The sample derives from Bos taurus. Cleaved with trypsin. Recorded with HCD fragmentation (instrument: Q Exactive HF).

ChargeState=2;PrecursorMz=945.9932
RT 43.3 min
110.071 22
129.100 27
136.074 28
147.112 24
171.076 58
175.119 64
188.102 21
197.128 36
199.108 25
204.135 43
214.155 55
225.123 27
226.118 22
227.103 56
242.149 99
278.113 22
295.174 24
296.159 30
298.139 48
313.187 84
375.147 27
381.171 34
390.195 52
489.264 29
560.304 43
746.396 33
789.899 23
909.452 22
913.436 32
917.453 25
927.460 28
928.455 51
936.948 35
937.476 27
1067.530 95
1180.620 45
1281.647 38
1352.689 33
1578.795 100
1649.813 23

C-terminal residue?
Lysine, K.

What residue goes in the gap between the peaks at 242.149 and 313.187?
The gap equals 71.038 and corresponds to alanine (A), which has a residue mass of 71.037.

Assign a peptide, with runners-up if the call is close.
1) QLAPEATLGTYSVAVADGK (prob. 99%)

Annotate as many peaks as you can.
129.100 y(1)-H2O | 136.074 imm(Y) | 147.112 y(1) | 199.108 internal-PE-CO | 204.135 y(2) | 214.155 a(2) | 225.123 b(2)-NH3 | 227.103 internal-PE | 242.149 b(2) | 295.174 b(3)-H2O | 296.159 b(3)-NH3 | 298.139 internal-APE | 313.187 b(3) | 390.195 y(4) | 489.264 y(5) | 560.304 y(6) | 746.396 y(8) | 789.899 y(16)^2+ | 909.452 y(9) | 937.476 prec-NH3^2+ | 1067.530 y(11) | 1180.620 y(12) | 1281.647 y(13) | 1352.689 y(14) | 1578.795 y(16) | 1649.813 y(17)